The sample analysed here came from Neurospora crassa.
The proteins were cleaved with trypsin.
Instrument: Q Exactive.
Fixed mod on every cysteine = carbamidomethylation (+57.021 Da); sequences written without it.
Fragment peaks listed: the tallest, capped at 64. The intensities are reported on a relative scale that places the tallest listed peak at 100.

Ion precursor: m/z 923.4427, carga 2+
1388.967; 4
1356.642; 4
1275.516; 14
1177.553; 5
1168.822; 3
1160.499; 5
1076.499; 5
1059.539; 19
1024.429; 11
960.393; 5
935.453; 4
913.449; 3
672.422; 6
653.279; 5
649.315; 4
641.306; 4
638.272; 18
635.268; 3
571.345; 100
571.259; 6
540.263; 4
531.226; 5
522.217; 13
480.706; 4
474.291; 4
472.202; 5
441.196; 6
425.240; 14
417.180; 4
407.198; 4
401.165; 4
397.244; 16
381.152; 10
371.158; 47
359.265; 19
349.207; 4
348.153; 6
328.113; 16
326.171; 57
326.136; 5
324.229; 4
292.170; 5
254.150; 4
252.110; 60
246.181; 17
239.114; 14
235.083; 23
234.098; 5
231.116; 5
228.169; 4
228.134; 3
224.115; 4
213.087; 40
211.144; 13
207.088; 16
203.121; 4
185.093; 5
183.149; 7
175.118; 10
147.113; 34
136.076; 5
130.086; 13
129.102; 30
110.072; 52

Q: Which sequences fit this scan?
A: HNHTYGSYTVDPDLVK
Confidence: almost certain

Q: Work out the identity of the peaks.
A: {"y5": 571.345, "b2": 252.110, "int PDL": 326.171, "imm H": 110.072, "b3-H2O": 371.158, "int DP": 213.087, "y1": 147.113, "y1-H2O": 129.102, "b2-NH3": 235.083, "y3": 359.265, "b11++": 638.272, "y2": 246.181, "int DPD": 328.113, "int PDLV": 425.240, "int HT": 239.114, "b9-H2O++": 522.217, "y1-NH3": 130.086, "int DPDL": 441.196, "int DP-CO": 185.093, "imm Y": 136.076, "b9++": 531.226, "b10": 1160.499, "b2-H2O": 234.098, "b4-H2O": 472.202, "b5": 653.279, "b8": 960.393, "a2": 224.115, "b8++": 480.706, "y4": 474.291, "y2-H2O": 228.169, "b5-H2O": 635.268}

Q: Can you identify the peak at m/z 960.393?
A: Peak at m/z 960.393, assigned b8: the first 8 residues (HNHTYGSY), charge 1+.

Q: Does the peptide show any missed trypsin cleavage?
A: No, none.

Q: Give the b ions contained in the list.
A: b2, b5, b8, b9, b10 and b11.

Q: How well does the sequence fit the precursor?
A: The calculated value is m/z 923.4419, and the resulting error is +0.8 ppm.